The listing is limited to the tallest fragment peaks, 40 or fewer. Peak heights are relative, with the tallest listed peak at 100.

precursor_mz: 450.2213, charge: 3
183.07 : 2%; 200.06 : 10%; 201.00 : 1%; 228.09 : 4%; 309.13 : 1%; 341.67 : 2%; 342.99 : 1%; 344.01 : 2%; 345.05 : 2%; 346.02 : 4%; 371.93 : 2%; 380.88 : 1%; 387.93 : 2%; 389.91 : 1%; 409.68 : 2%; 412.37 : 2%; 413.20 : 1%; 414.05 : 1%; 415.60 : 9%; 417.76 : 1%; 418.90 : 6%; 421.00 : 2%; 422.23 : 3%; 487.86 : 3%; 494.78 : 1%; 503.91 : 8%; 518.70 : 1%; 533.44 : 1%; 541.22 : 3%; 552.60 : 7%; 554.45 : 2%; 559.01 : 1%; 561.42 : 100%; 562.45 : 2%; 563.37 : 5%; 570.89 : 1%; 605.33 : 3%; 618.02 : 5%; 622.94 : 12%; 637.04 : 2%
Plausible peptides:
#1 NIDYTHSRTLE: 0.99
Chemical formula: C57H89N17O21 | Monoisotopic mass: 1347.6419 Da | Intensity explained: 61% | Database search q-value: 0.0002 | From protein: Proteasomal ubiquitin receptor ADRM1 homolog rpn1302 (rpn1302, Q9USM1) | Residues: 234-244 | Protein's organism: Schizosaccharomyces pombe | Observed mass: 1347.642 Da | Order not shown by the fragments: S7-E11
Fragment matches:
605.33 y5
371.93 y6 2+
422.23 y7 2+
503.91 y8 2+
561.42 y9 2+
618.02 y10 2+
228.09 b2
200.06 a2

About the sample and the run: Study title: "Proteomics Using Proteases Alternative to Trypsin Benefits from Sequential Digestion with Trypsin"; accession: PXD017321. Source organism: Schizosaccharomyces pombe OY26. Sample conditions: strain: oy26; material: whole cell lysate; extract: in-gel digest with GluC. Cleaved with Glu-C. MS instrument: LTQ Orbitrap Elite | fragmentation: CID. Expect fragment mass errors of up to 0.5 m/z.